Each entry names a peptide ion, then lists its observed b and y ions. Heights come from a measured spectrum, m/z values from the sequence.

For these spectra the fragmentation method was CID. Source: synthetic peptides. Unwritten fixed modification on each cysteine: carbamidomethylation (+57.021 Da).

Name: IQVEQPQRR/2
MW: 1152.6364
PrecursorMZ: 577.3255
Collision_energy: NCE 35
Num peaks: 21
175.119 21 y1
242.150 77 b2
278.669 5 y4^2+
331.220 5 y2
341.218 25 b3
342.699 100 y5^2+
407.220 14 y6^2+
456.754 35 y7^2+
459.279 4 y3
470.261 16 b4
490.270 3 b8^2+
520.783 16 y8^2+
556.331 43 y4
598.320 8 b5
684.390 29 y5
695.372 1 b6
813.433 8 y6
823.431 3 b7
912.501 12 y7
979.532 68 b8
1040.560 1 y8

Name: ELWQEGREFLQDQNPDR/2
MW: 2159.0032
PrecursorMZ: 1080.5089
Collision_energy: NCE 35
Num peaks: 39
387.199 4 y3
429.213 1 b3
493.239 1 y8^2+
501.242 2 y4
557.272 1 b4
588.278 1 b9^2+
629.300 46 y5
631.294 1 y10^2+
686.314 1 b5
709.345 1 y11^2+
737.855 18 y12^2+
743.336 1 b6
744.327 6 y6
766.362 1 b12^2+
802.377 2 y13^2+
866.406 1 y14^2+
872.386 5 y7
887.413 1 b14^2+
899.437 4 b7
935.940 2 b15^2+
959.446 3 y15^2+
985.470 4 y8
993.453 2 b16^2+
1015.988 35 y16^2+
1028.480 7 b8
1132.538 11 y9
1175.548 3 b9
1261.581 7 y10
1288.632 5 b10
1416.691 8 b11
1417.682 3 y11
1474.703 1 y12
1531.718 100 b12
1603.746 1 y13
1659.776 3 b13
1731.804 1 y14
1773.819 10 b14
1870.872 1 b15
1985.899 29 b16

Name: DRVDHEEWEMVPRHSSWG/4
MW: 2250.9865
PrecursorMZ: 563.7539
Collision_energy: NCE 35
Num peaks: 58
186.106 1 b3^2+
208.435 1 b5^3+
243.619 1 b4^2+
251.449 1 b6^3+
262.119 7 y2
272.135 2 b2
276.137 1 y7^3+
287.124 1 y5^2+
294.463 1 b7^3+
309.159 1 y8^3+
312.148 8 b5^2+
349.151 2 y3
356.490 2 b8^3+
365.175 2 y6^2+
371.204 2 b3
376.670 11 b6^2+
395.854 2 y10^3+
399.504 3 b9^3+
413.701 11 y7^2+
436.183 2 y4
441.191 19 b7^2+
443.184 3 b10^3+
463.236 5 y8^2+
476.207 9 b11^3+
486.231 13 b4
500.894 8 y12^3+
528.756 14 y9^2+
534.231 14 b8^2+
573.242 4 y5
589.595 5 y14^3+
593.277 5 y10^2+
598.752 26 b9^2+
606.278 11 b14^3+
623.290 12 b5
635.288 13 b15^3+
664.272 100 b10^2+
664.299 100 b16^3+
686.317 14 y11^2+
713.806 16 b11^2+
726.325 19 b17^3+
729.343 7 y6
750.838 7 y12^2+
752.332 10 b6
762.333 3 b12^2+
815.359 7 y13^2+
826.395 18 y7
840.383 3 b13^2+
881.375 5 b7
908.913 4 b14^2+
925.464 2 y8
941.402 1 y15^2+
952.429 2 b15^2+
995.945 1 b16^2+
1056.504 1 y9
1067.454 1 b8
1185.547 1 y10
1196.497 1 b9
1327.537 1 b10

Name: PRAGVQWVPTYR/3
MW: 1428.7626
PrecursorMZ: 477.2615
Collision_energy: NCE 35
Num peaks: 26
175.119 1 y1
191.614 1 b4^2+
241.148 1 b5^2+
254.161 1 b2
268.645 18 y4^2+
305.177 7 b6^2+
318.179 4 y5^2+
325.198 1 b3
338.182 1 y2
382.220 1 b4
398.217 24 b7^2+
411.219 3 y6^2+
439.230 10 y3
447.751 100 b8^2+
481.288 1 b5
496.277 1 b9^2+
536.283 93 y4
546.801 1 b10^2+
553.293 1 y9^2+
588.812 1 y10^2+
609.347 10 b6
628.333 1 b11^2+
635.351 4 y5
795.426 6 b7
821.430 5 y6
894.494 7 b8

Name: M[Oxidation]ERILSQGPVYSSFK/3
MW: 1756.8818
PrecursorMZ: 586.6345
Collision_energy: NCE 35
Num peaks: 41
191.110 1 y3^2+
217.097 1 b3^2+
234.626 1 y4^2+
273.639 3 b4^2+
277.085 4 b2
294.181 5 y2
316.158 14 y5^2+
330.181 15 b5^2+
365.692 5 y6^2+
373.697 21 b6^2+
381.213 10 y3
414.219 99 y7^2+
433.186 5 b3
437.726 33 b7^2+
442.729 93 y8^2+
466.237 65 b8^2+
468.245 25 y4
506.759 16 y9^2+
514.763 11 b9^2+
546.270 18 b4
550.275 56 y10^2+
564.298 40 b10^2+
606.817 9 y11^2+
631.309 60 y5
645.829 7 b11^2+
659.354 49 b5
663.359 5 y12^2+
689.345 9 b12^2+
730.377 18 y6
732.861 4 b13^2+
741.409 12 y13^2+
746.387 28 b6
805.930 7 y14^2+
806.395 8 b14^2+
827.430 100 y7
874.445 48 b7
884.451 84 y8
931.467 50 b8
1012.510 6 y9
1028.519 1 b9
1099.542 6 y10

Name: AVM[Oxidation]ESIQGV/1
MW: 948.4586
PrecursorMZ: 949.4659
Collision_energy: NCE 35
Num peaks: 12
303.166 2 y3
318.148 4 b3
416.250 2 y4
447.191 15 b4
503.282 4 y5
534.223 25 b5
632.325 8 y6
647.307 69 b6
775.365 100 b7
779.360 22 y7
832.387 80 b8
878.429 1 y8

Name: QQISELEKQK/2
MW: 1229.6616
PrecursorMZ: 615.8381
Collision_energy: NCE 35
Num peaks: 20
257.124 28 b2
275.171 23 y2
323.200 1 y5^2+
370.208 20 b3
403.266 68 y3
431.237 16 y7^2+
457.241 8 b4
487.779 21 y8^2+
532.309 30 y4
542.785 47 b9^2+
586.283 17 b5
645.393 50 y5
699.367 8 b6
774.436 20 y6
828.410 33 b7
861.468 97 y7
956.505 15 b8
974.552 100 y8
1084.563 15 b9
1102.610 9 y9

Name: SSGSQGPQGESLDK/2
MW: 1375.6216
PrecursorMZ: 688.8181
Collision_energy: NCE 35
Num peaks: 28
232.093 1 b3
262.140 7 y2
319.125 4 b4
375.224 5 y3
388.693 1 y7^2+
437.219 1 y8^2+
447.183 11 b5
462.256 28 y4
465.730 1 y9^2+
504.205 4 b6
529.759 11 y10^2+
573.275 11 y11^2+
591.298 4 y5
601.786 39 y12^2+
645.302 6 y13^2+
648.320 32 y6
729.316 6 b8
776.378 2 y7
786.338 1 b9
873.431 41 y8
915.380 10 b10
930.453 100 y9
1002.412 3 b11
1058.511 11 y10
1115.496 5 b12
1145.543 3 y11
1202.565 3 y12
1230.523 10 b13

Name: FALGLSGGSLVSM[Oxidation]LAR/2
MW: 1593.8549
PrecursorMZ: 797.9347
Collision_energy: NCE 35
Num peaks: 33
246.156 2 y2
332.197 2 b3
359.240 6 y3
389.218 16 b4
475.260 3 y9^2+
502.302 19 b5
506.276 9 y4
547.287 3 y11^2+
589.334 9 b6
593.308 68 y5
603.829 4 y12^2+
632.340 9 y13^2+
646.356 7 b7
688.882 51 y14^2+
692.376 43 y6
703.377 7 b8
724.401 7 y15^2+
790.409 3 b9
805.460 15 y7
892.492 18 y8
903.493 12 b10
949.514 24 y9
1002.562 25 b11
1006.535 68 y10
1089.594 5 b12
1093.567 100 y11
1206.651 14 y12
1236.629 3 b13
1263.673 16 y13
1349.713 5 b14
1376.757 2 y14
1420.750 7 b15
1447.794 1 y15

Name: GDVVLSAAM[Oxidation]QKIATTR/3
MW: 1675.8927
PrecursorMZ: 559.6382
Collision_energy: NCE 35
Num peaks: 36
173.056 1 b2
175.119 1 y1
189.111 1 y3^2+
224.629 1 y4^2+
272.124 13 b3
276.167 1 y2
281.171 1 y5^2+
345.219 1 y6^2+
371.193 17 b4
377.214 4 y3
409.248 2 y7^2+
448.251 26 y4
482.766 14 y8^2+
484.277 42 b5
518.284 24 y9^2+
553.803 12 y10^2+
558.790 1 b11^2+
561.336 1 y5
571.309 6 b6
597.319 92 y11^2+
642.346 8 b7
650.850 6 b13^2+
653.861 100 y12^2+
689.430 2 y6
701.374 2 b14^2+
703.395 47 y13^2+
713.383 6 b8
751.898 1 b15^2+
752.929 7 y14^2+
810.443 1 y15^2+
817.489 1 y7
860.418 2 b9
964.524 1 y8
988.477 2 b10
1116.572 2 b11
1229.656 1 b12

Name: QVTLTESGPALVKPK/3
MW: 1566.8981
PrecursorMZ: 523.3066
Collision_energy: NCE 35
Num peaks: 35
147.113 1 y1
228.134 5 b2
236.168 1 y4^2+
244.166 9 y2
292.710 4 y5^2+
328.229 1 y6^2+
329.182 1 b3
372.261 12 y3
376.755 37 y7^2+
442.266 3 b4
448.782 68 y9^2+
471.329 30 y4
513.303 51 y10^2+
543.314 1 b5
563.827 94 y11^2+
584.413 19 y5
620.369 22 y12^2+
655.450 19 y6
662.877 5 b13^2+
670.893 100 y13^2+
672.356 15 b6
711.404 7 b14^2+
720.427 4 y14^2+
752.503 18 y7
759.388 1 b7
809.524 5 y8
816.410 1 b8
896.556 4 y9
913.463 1 b9
984.500 1 b10
1025.599 1 y10
1097.584 1 b11
1126.647 1 y11
1196.652 1 b12
1324.747 1 b13

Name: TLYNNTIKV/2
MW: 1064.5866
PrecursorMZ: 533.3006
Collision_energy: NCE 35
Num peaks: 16
215.139 22 b2
246.181 13 y2
359.265 2 y3
378.202 4 b3
426.235 10 y7^2+
460.313 4 y4
474.761 12 b8^2+
492.245 2 b4
574.356 3 y5
606.288 3 b5
688.399 12 y6
707.336 1 b6
820.420 21 b7
851.462 100 y7
948.515 4 b8
964.546 1 y8

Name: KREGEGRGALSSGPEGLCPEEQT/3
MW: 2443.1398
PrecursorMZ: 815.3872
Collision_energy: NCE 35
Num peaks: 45
248.124 1 y2
285.203 1 b2
329.169 1 b6^2+
377.167 2 y3
407.220 1 b7^2+
414.246 1 b3
471.249 4 b9^2+
471.267 4 b4
506.209 1 y4
571.307 4 b11^2+
600.310 5 b5
603.262 18 y5
614.823 4 b12^2+
643.334 4 b13^2+
657.331 1 b6
756.382 29 b15^2+
763.293 20 y6
784.892 17 b16^2+
841.434 32 b17^2+
870.454 1 b8
876.377 100 y7
894.415 1 y17^2+
921.450 21 b18^2+
922.926 9 y18^2+
933.398 5 y8
941.491 2 b9
969.976 5 b19^2+
987.447 2 y19^2+
1015.958 2 y20^2+
1034.497 26 b20^2+
1054.575 2 b10
1062.441 2 y9
1080.479 3 y21^2+
1099.019 43 b21^2+
1141.607 1 b11
1158.530 5 y22^2+
1159.494 3 y10
1163.048 8 b22^2+
1216.515 2 y11
1228.639 1 b12
1285.661 1 b13
1303.547 1 y12
1390.579 1 y13
1503.663 1 y14
1511.756 1 b15

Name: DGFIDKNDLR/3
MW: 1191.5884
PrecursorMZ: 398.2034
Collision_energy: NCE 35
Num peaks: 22
173.056 10 b2
175.119 24 y1
202.119 4 y3^2+
259.140 3 y4^2+
288.203 47 y2
320.124 19 b3
323.188 16 y5^2+
380.701 100 y6^2+
403.230 7 y3
433.208 8 b4
437.243 92 y7^2+
453.204 21 b8^2+
510.777 49 y8^2+
517.273 15 y4
539.288 23 y9^2+
548.235 5 b5
645.368 1 y5
676.330 3 b6
760.395 1 y6
790.373 1 b7
873.479 1 y7
1018.484 1 b9